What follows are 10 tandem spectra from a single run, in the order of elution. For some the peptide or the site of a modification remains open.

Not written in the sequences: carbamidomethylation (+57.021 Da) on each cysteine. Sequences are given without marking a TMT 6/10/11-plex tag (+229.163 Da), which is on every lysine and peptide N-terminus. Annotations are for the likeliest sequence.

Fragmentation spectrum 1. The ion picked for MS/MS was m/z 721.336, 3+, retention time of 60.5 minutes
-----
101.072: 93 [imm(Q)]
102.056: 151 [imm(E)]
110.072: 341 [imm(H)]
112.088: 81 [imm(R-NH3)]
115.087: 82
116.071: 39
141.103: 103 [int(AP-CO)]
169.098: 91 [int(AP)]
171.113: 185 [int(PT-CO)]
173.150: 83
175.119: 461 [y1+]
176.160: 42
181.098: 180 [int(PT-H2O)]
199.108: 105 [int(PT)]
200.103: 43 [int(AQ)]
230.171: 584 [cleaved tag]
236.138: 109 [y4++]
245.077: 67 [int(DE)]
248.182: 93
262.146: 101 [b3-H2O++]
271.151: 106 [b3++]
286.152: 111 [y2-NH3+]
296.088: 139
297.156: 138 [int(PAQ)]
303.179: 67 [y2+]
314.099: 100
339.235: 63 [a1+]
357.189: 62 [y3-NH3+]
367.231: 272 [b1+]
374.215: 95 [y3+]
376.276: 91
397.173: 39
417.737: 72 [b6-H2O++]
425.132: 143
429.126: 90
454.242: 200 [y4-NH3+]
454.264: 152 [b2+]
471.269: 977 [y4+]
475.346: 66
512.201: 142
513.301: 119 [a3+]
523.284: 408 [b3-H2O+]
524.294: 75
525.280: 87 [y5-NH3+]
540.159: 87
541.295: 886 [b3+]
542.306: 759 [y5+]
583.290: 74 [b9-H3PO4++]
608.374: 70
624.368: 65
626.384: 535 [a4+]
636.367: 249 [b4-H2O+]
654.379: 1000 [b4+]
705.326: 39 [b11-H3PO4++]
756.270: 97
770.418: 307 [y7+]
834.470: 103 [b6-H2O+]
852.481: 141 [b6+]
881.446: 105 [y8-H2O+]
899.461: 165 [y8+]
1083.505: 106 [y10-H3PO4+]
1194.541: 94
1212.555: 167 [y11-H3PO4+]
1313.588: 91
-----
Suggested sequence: HSSLPTES(+79.97)DEDIAPAQR
Match probability: 0.95
Theoretical neutral mass: 2160.9891 Da
Intensity explained: 86%
Bonds covered: 12 of 16
Precursor neutral mass: 2160.986 Da

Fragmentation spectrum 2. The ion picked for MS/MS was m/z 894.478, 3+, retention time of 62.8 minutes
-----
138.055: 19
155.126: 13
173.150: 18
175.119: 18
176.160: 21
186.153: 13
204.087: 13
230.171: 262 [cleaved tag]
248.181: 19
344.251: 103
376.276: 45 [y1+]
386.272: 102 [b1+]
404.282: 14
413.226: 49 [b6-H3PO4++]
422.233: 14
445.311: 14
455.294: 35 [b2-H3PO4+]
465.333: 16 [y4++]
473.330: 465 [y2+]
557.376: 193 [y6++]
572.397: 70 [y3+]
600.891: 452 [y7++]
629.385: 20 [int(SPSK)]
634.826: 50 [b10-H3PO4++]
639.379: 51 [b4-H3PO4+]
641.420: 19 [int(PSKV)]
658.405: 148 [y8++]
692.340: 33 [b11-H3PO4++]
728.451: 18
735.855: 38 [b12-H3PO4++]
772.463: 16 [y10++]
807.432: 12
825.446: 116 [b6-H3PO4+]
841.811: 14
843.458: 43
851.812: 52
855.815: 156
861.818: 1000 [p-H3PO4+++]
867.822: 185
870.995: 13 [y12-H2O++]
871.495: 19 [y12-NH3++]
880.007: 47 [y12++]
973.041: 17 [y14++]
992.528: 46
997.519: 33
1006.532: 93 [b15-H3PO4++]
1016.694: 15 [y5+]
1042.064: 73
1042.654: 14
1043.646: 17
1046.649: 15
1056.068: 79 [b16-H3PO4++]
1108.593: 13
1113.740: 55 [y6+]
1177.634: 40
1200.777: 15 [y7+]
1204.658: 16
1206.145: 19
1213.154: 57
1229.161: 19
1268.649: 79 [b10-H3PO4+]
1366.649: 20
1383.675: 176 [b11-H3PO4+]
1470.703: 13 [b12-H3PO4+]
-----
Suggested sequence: RS(+79.97)PSADQSLDDSPSKVPK
Match probability: 0.90
Competing matches: RSPS(+79.97)ADQSLDDSPSKVPK, probability 0.05
Localization is not certain.
Theoretical neutral mass: 2680.4042 Da
Intensity explained: 77%
Bonds covered: 12 of 17
Precursor neutral mass: 2680.412 Da

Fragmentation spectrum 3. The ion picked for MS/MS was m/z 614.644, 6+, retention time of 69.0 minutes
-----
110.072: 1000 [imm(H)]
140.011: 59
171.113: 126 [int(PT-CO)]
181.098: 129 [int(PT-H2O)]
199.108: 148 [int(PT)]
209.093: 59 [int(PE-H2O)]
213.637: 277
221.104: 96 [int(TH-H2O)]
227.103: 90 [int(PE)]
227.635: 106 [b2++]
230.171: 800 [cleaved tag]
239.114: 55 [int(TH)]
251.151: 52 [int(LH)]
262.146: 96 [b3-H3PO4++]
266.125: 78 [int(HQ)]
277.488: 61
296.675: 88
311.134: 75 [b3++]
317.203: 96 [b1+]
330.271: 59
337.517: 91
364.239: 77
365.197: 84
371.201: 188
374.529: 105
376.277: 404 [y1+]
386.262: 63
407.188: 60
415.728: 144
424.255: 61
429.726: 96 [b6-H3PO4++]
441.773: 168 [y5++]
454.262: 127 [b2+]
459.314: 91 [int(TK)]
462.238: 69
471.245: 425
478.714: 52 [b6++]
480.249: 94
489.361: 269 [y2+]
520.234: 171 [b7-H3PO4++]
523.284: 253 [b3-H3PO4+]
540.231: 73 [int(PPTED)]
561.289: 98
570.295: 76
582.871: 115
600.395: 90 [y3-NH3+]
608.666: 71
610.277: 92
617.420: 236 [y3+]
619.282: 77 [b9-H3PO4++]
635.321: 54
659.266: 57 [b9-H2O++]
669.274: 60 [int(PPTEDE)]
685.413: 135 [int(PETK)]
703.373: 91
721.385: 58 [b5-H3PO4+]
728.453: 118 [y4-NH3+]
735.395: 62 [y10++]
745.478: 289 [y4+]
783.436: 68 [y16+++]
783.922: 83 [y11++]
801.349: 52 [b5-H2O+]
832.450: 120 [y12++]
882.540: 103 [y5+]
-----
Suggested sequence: SHS(+79.97)PTHT(+79.97)PTPETKPPTEDELHQQIK
Match probability: 0.70
Competing matches: SHS(+79.97)PTHTPT(+79.97)PETKPPTEDELHQQIK, probability 0.25
Localization is not certain.
Precursor neutral mass: 3681.820 Da

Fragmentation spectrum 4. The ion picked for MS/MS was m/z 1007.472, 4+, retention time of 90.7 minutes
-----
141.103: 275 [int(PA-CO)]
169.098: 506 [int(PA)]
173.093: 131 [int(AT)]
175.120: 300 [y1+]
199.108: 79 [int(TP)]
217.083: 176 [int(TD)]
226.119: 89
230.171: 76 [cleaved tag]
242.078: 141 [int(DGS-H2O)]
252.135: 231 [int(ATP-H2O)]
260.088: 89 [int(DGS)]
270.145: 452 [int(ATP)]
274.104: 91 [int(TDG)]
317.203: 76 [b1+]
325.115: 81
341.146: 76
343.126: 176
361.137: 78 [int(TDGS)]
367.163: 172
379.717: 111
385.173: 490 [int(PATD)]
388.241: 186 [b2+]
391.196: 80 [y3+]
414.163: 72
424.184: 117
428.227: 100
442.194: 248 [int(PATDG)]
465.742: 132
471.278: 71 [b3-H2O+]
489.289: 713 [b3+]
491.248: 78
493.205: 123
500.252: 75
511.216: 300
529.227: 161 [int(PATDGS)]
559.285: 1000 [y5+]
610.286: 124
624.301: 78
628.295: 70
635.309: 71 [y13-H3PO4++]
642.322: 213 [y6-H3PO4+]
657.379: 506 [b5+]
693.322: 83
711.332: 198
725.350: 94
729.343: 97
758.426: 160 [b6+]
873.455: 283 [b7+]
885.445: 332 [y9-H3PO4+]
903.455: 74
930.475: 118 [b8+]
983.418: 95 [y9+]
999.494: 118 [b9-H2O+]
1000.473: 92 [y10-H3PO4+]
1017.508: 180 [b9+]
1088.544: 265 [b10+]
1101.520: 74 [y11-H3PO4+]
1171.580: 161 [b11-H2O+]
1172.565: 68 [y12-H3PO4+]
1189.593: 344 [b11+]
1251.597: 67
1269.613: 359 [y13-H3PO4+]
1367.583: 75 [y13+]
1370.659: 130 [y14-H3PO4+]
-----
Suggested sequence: SATPATDGSATPATDGSVTPATDGSITPATDGSVT(+79.97)PATDR
Match probability: 0.98
Theoretical neutral mass: 4025.8429 Da
Intensity explained: 78%
Bonds covered: 15 of 39
Precursor neutral mass: 4025.859 Da

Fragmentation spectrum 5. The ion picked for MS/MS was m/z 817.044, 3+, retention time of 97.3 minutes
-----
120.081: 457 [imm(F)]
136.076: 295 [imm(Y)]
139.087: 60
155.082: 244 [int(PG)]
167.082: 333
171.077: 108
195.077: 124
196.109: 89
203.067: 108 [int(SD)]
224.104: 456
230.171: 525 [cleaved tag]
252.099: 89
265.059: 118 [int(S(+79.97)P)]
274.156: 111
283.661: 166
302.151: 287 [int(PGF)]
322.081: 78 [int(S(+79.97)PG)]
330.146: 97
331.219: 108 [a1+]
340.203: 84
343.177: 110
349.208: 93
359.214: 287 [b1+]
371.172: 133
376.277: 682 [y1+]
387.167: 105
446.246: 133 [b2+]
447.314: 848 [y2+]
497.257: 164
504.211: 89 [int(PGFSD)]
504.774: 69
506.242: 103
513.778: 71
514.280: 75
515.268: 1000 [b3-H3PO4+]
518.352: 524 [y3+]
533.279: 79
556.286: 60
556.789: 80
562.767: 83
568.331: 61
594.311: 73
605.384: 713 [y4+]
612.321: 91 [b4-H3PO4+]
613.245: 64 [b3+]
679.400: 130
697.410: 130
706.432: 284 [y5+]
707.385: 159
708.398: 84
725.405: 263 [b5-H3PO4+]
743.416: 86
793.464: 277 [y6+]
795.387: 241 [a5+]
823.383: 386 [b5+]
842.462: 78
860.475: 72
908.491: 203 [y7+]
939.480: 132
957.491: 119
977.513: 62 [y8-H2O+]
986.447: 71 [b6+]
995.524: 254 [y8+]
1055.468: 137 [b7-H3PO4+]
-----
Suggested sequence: ESS(+79.97)PLYS(+79.97)PGFSDSTSAAK
Match probability: 0.90
Competing matches: ESSPLY(+79.97)S(+79.97)PGFSDSTSAAK, probability 0.05
Localization is not certain.
Theoretical neutral mass: 2448.0905 Da
Intensity explained: 68%
Bonds covered: 13 of 17
Precursor neutral mass: 2448.110 Da

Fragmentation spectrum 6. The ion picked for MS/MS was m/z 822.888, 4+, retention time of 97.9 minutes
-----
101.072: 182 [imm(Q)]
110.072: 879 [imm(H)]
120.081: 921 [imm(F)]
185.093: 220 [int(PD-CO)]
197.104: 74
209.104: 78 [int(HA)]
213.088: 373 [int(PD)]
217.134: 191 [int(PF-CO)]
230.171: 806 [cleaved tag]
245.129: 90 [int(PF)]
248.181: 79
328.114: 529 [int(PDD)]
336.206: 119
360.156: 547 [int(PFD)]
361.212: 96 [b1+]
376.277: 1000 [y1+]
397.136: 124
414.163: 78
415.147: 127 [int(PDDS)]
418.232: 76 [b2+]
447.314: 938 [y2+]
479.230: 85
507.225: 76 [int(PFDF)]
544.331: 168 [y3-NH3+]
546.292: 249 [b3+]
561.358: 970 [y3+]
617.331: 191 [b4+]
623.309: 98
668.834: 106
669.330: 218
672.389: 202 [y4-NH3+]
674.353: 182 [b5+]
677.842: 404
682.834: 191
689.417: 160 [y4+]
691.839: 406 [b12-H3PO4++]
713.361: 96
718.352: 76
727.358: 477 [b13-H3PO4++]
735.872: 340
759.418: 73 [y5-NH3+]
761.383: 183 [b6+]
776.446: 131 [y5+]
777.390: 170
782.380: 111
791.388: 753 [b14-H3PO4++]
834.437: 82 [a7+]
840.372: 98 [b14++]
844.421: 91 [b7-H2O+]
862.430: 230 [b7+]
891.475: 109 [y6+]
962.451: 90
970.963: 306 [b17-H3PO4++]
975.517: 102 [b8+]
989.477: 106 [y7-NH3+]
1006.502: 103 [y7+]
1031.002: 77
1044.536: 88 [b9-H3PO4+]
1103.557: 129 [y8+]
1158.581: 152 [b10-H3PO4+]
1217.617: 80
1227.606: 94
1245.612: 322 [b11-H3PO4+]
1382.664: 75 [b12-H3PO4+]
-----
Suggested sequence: MGQAGSTIS(+79.97)NSHAQPFDFPDDSQNAK
Match probability: 0.75
Competing matches: MGQAGSTISNS(+79.97)HAQPFDFPDDSQNAK, probability 0.25
Localization is not certain.
Precursor neutral mass: 3287.523 Da

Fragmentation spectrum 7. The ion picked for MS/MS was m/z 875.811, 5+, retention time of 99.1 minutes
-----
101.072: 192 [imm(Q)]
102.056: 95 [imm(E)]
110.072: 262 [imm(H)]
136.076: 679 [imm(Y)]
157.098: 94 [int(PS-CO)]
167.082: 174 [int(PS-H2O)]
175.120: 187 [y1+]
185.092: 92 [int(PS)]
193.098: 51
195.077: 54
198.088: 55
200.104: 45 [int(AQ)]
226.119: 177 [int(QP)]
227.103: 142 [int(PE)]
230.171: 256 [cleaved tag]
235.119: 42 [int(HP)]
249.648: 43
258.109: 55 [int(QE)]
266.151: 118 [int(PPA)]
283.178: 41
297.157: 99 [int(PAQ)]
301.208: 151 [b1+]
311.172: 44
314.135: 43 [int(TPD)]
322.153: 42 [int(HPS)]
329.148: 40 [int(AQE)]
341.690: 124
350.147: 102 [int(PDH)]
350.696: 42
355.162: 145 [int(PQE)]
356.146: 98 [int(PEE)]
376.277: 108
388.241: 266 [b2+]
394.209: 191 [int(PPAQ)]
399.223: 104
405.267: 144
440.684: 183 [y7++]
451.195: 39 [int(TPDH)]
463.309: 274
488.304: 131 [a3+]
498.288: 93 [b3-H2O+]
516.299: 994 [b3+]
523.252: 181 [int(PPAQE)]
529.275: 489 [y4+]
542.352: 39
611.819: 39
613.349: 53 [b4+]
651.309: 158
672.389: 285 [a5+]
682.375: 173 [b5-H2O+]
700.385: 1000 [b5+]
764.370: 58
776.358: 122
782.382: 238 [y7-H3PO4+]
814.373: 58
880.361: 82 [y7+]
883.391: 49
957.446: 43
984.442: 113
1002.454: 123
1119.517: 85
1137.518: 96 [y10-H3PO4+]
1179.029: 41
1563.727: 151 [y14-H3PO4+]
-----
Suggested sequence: ASQPSPPAQEAGYSTLAQSYTPDHPSELPEEPSS(+79.97)PQER
Match probability: 0.75
Competing matches: ASQPSPPAQEAGYSTLAQSYTPDHPSELPEEPS(+79.97)SPQER, probability 0.15
Localization is not certain.
Precursor neutral mass: 4374.019 Da

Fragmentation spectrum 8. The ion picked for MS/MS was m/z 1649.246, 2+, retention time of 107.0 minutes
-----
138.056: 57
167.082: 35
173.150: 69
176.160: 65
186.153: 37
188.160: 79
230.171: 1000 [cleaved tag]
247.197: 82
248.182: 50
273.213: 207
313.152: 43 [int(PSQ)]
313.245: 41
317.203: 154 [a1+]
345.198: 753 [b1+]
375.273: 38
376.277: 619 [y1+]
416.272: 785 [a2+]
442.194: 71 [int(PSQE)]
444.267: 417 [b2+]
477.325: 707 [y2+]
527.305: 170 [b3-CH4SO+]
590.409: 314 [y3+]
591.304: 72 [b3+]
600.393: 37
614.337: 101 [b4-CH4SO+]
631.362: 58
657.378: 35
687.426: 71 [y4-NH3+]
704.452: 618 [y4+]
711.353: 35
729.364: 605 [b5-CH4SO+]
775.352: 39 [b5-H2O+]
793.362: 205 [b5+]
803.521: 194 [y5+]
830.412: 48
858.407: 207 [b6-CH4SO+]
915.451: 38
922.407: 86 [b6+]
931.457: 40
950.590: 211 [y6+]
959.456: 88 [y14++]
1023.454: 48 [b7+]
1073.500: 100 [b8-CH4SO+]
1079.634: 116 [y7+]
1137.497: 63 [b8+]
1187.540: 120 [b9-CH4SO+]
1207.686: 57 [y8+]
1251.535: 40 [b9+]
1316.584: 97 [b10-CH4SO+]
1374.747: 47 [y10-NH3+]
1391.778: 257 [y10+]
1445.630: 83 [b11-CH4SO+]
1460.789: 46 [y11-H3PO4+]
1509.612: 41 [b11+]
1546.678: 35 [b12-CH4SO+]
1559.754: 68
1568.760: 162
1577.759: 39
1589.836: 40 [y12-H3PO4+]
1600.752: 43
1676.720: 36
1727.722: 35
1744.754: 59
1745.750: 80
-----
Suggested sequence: DVM(+15.99)SDETNNEETES(+79.97)PSQEFVNITK
Match probability: 0.95
Theoretical neutral mass: 3296.4685 Da
Intensity explained: 85%
Bonds covered: 19 of 23
Precursor neutral mass: 3296.477 Da

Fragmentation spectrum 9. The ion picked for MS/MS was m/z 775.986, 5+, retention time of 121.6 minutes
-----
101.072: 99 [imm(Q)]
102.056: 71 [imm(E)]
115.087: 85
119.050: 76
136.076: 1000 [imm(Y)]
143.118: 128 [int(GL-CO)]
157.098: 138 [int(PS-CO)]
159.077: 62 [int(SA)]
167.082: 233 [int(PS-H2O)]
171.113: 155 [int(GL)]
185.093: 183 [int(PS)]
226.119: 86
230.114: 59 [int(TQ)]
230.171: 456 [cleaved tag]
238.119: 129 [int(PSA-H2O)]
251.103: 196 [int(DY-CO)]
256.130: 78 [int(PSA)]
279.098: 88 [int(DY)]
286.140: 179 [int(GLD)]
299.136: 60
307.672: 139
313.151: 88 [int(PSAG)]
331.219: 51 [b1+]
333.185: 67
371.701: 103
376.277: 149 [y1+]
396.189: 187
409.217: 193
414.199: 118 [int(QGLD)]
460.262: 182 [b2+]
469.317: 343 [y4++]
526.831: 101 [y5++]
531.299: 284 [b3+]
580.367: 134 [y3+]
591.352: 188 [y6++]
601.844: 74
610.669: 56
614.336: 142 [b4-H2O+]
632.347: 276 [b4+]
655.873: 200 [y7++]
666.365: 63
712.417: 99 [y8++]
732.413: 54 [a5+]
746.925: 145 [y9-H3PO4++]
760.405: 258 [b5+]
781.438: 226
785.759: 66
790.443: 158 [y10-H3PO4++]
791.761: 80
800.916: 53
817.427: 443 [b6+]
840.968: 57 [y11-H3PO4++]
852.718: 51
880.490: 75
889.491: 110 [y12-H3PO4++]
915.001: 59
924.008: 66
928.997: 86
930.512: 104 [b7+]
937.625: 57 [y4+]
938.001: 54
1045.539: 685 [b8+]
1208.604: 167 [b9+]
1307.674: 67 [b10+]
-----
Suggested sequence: TEATQGLDYVPSAGTIS(+79.97)PTSS(+79.97)LEEDKGFK
Match probability: 0.65
Competing matches: TEATQGLDYVPS(+79.97)AGTISPTSS(+79.97)LEEDKGFK, probability 0.15; TEATQGLDYVPSAGT(+79.97)ISPTSS(+79.97)LEEDKGFK, probability 0.10; TEATQGLDYVPSAGTIS(+79.97)PTS(+79.97)SLEEDKGFK, probability 0.05
Localization is not certain.
Precursor neutral mass: 3874.894 Da

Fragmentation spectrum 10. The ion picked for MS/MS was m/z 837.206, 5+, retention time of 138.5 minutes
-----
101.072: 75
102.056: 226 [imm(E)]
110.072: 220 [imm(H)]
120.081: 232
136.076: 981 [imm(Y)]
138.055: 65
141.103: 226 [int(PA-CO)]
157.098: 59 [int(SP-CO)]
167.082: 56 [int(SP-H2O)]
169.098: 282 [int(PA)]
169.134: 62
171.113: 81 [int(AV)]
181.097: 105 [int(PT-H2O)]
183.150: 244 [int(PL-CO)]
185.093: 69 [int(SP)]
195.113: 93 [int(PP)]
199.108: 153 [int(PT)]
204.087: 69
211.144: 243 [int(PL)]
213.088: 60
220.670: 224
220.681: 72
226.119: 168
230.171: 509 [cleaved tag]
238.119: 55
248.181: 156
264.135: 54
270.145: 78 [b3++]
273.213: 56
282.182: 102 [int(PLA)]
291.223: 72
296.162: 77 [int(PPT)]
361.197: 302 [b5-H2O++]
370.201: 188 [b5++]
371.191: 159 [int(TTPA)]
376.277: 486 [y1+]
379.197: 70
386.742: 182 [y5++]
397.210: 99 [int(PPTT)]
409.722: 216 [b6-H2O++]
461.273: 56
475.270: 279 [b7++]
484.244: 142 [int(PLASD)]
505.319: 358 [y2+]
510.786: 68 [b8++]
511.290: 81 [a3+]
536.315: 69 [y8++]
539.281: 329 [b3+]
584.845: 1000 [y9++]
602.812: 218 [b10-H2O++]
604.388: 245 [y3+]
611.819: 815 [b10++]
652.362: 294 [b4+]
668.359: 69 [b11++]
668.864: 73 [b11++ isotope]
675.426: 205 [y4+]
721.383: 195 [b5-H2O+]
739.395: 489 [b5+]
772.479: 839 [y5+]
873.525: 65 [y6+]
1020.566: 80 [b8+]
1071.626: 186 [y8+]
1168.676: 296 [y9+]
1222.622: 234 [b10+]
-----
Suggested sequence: GHDLSPLASDILTNTS(+79.97)GSMDEGDDYLPPTTPAVEK
Match probability: 0.25
Competing matches: GHDLSPLASDILTNTSGS(+79.97)MDEGDDYLPPTTPAVEK, probability 0.20; GHDLSPLASDILT(+79.97)NTSGSMDEGDDYLPPTTPAVEK, probability 0.15; GHDLSPLASDILTNT(+79.97)SGSMDEGDDYLPPTTPAVEK, probability 0.15
Localization is not certain.
Precursor neutral mass: 4180.994 Da

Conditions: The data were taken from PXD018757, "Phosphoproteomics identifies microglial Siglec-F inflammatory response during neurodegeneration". organism=Mus musculus. The sample: method: TMT labelled, phosphopeptide enrichment, LC-MS/MS. Proteins were proteolysed with trypsin. The fragmentation method was HCD.